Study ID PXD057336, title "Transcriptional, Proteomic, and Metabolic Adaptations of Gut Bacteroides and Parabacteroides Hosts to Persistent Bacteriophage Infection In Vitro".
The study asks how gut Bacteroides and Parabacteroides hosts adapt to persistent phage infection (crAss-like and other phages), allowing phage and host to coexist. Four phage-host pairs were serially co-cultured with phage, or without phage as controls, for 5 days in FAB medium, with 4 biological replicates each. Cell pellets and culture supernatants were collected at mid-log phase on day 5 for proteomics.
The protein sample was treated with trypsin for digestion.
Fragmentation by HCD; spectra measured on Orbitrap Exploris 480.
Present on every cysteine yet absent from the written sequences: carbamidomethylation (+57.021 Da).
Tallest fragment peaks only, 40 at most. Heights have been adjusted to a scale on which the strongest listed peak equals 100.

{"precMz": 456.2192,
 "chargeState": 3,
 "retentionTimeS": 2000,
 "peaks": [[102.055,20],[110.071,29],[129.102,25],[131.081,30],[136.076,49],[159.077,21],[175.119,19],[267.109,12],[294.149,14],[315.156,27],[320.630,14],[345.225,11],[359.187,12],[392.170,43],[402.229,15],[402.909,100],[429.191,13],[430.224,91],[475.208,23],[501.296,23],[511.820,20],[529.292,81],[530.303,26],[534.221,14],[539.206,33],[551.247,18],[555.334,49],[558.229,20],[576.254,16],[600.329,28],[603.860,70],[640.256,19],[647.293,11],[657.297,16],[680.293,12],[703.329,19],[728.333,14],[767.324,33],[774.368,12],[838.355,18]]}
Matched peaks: {"y2 +M[Oxidation]K": 294.149, "y4 +QE": 551.247, "y5 +E": 680.293, "y6 +S": 767.324, "y7 +A": 838.355, "b3 +RAM": 359.187, "b4 +A": 430.224, "b5 +V": 529.292, "b6 +A": 600.329, "y1-H2O": 129.102, "y4-NH3": 534.221, "y6-CH4SO": 703.329, "y7-CH4SO": 774.368, "a4": 402.229, "a5": 501.296, "Imm-E": 102.055}
Candidates, best first:
1. RAMAVASEQEM[Oxidation]K: firm
Mods: oxidation on M11
Elemental formula: C54H95N17O20S2
Calculated mass: 1365.6381 Da
Explained intensity: 39%
Bonds covered: 7 of 11
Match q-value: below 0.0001
Observed mass: 1365.636 Da
Order not shown by the fragments: R1-M3, Q9-E10, M11-K12
Likely interfering peptide: YQHEVATM[Oxidation]GCR, charge 3, m/z 456.53; its peaks: y1 175.119, y3 392.170, b3 429.191, y4 539.206, b4 558.229, y5 640.256, b5 657.297, b6 728.333